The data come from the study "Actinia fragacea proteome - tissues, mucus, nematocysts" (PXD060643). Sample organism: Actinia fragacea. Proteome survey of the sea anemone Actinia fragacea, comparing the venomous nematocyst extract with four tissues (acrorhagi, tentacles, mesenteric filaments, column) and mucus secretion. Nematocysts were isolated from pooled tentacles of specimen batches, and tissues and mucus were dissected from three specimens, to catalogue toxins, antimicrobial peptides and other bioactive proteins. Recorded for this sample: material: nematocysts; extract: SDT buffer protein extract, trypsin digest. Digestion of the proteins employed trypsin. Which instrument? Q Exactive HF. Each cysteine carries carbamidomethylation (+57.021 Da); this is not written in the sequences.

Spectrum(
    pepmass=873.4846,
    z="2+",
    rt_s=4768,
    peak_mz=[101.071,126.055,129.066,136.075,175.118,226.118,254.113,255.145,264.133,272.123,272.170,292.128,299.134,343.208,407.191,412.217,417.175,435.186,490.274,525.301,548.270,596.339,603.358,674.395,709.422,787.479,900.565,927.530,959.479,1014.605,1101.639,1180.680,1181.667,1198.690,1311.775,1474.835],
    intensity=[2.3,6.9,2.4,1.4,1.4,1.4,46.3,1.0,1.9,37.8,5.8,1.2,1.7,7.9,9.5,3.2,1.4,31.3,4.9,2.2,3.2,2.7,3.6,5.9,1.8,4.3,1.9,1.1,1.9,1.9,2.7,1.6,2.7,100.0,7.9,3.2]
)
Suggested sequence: [Acetyl]-TQYLPSNLLALFAPR, probability 99%
Modifications: acetylation on the N-terminus
Formula: C82H128N20O22
Calculated mass: 1744.9512 Da
Precursor mass error: +2.0 ppm
Bonds covered: 13 of 14
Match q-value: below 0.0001
From protein: U1 small nuclear ribonucleoprotein 70 kDa (LOC116294189, A0A6P8HML6)
Neutral mass: 1744.955 Da
Stretches of unproven order: T1-Q2
Assignments: y1 +R (175.12); y2 +P (272.17); y3 +A (343.21); y4 +F (490.27); y5 +L (603.36); y6 +A (674.40); y7 +L (787.48); y8 +L (900.57); y9 +N (1014.61); y10 +S (1101.64); y11 +P (1198.69); y12 +L (1311.78); y13 +Y (1474.84); b2 +[Acetyl]-TQ (272.12); b3 +Y (435.19); b4 +L (548.27); b8 (959.48); y2-NH3 (255.15); y11-H2O (1180.68); y11-NH3 (1181.67); b2-H2O (254.11); b3-H2O (417.18); a3 (407.19); internal QY-CO (264.13); internal QY (292.13); internal PSN (299.13); internal LPSN (412.22); internal PSNLL (525.30); internal PSNLLA (596.34); imm Q (101.07); imm Y (136.08)